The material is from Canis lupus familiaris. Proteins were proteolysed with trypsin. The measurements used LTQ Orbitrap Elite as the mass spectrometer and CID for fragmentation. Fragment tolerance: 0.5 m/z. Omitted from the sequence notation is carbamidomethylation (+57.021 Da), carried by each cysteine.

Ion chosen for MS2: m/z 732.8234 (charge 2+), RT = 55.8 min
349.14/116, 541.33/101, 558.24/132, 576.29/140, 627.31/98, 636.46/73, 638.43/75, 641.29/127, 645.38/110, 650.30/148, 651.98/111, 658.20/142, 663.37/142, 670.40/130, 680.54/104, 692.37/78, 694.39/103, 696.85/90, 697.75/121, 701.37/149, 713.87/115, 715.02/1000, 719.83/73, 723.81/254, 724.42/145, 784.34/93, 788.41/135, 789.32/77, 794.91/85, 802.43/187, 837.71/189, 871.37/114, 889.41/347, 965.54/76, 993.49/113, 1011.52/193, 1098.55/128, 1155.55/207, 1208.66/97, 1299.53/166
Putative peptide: GSIGGGFSSGGFSGGSF
Probability: 50%
Close rivals: GSLGGGFSSGGFSGGSF 50%
Matched peaks, taking the likeliest candidate:
349.14/116 n/a, 541.33/101 n/a, 558.24/132 b7-H2O, 576.29/140 b7, 627.31/98 n/a, 636.46/73 n/a, 638.43/75 n/a, 641.29/127 y7-NH3, 645.38/110 b8-H2O, 650.30/148 n/a, 651.98/111 n/a, 658.20/142 y7, 663.37/142 b8, 670.40/130 n/a, 680.54/104 n/a, 692.37/78 n/a, 694.39/103 n/a, 696.85/90 n/a, 697.75/121 n/a, 701.37/149 n/a, 713.87/115 n/a, 715.02/1000 n/a, 719.83/73 n/a, 723.81/254 p-H2O^2, 724.42/145 n/a, 784.34/93 y9-H2O, 788.41/135 n/a, 789.32/77 n/a, 794.91/85 n/a, 802.43/187 y9, 837.71/189 n/a, 871.37/114 y10-H2O, 889.41/347 y10, 965.54/76 n/a, 993.49/113 b12-H2O, 1011.52/193 b12, 1098.55/128 b13, 1155.55/207 b14, 1208.66/97 n/a, 1299.53/166 b16